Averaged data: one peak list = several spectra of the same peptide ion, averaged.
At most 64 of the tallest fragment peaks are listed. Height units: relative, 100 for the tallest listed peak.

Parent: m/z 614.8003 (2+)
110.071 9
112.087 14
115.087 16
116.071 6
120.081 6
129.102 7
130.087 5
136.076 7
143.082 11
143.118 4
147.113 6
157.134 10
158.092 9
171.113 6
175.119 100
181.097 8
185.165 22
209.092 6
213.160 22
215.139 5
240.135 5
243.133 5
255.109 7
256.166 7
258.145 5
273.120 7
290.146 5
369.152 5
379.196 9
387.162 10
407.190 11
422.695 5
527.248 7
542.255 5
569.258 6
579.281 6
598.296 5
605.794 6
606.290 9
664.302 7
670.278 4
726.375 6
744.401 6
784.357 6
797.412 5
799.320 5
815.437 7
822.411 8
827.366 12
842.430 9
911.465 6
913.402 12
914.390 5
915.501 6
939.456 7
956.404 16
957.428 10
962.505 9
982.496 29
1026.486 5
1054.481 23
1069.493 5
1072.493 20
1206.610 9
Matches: {"AAIEYAIANDR, carrying a sodium ion in place of a proton (+21.982 Da) at an undetermined site": 0.99}
Source protein: Isocitrate dehydrogenase [NADP] (icd, P08200); Protein positions: 212-222
Peaks accounted for:
175.119,y1
290.146,y2
822.411,y7
579.281,y10^2
143.082,b2
256.166,b3
407.190,b4
939.456,b9
1054.481,b10
158.092,y1-17
273.120,y2-17
387.162,y3-17
956.404,y8-17
1069.493,y9-17
115.087,a2
379.196,a4
911.465,a9
1026.486,a10
605.794,parent-18^2
606.290,parent-17^2
112.087,imm R-17
136.076,imm Y

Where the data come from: Organism: Escherichia coli. Fragmentation used: HCD.